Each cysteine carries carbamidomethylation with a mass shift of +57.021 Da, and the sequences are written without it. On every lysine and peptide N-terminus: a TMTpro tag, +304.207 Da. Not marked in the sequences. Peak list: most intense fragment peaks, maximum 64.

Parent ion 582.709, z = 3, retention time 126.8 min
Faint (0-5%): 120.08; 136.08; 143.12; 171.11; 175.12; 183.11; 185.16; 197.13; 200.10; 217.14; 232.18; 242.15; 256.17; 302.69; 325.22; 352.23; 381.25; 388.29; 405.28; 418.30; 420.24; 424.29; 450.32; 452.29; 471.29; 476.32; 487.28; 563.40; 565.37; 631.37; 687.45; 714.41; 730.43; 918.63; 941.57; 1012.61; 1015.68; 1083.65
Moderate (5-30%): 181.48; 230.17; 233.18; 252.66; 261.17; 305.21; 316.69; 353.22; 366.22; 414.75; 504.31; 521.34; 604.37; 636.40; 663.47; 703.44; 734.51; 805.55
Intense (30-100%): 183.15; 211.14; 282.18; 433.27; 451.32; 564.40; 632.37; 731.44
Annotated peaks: y1 = 451.32, y2 = 564.40, y3 = 663.47, y4 = 734.51, y5 = 805.55, y6 = 918.63, y7 = 1015.68, b1 = 433.27, b2 = 504.31, b3 = 632.37, b4 = 731.44, b6 = 941.57, b7 = 1012.61, b8 = 1083.65, b2-NH3 = 487.28, b4-NH3 = 714.41, a1 = 405.28, a2 = 476.32, a3 = 604.37, a4 = 703.44, internal AV-CO = 143.12, internal AV = 171.11, internal PL-CO = 183.15, internal VP = 197.13, internal AQ = 200.10, internal PL = 211.14, internal AAV = 242.15, internal LAA = 256.17, internal PLA = 282.18, internal PLAA = 353.22, internal VPLA = 381.25, internal PLAAV = 452.29, internal PLAAVI = 565.37, intact tag = 305.21
Call: QAQVPLAAVIK, 0.99
PTMs: only the fixed ones | Formula: C68[13C]14H142N16[15N]4O20 | Calculated mass: 1745.1060 Da | Bond coverage: 10 of 10 | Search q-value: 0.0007 | Observed mass: 1745.105 Da

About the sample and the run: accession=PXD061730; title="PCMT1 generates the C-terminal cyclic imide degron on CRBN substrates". The study covers Homo sapiens and Mus musculus. Sample conditions: run type: fraction series; material: hippocampus; tmt channels: wild type and Crbn knockout mice (4 each); fraction: 4. Peptides were generated by digestion with trypsin. These are HCD spectra acquired on Orbitrap Eclipse.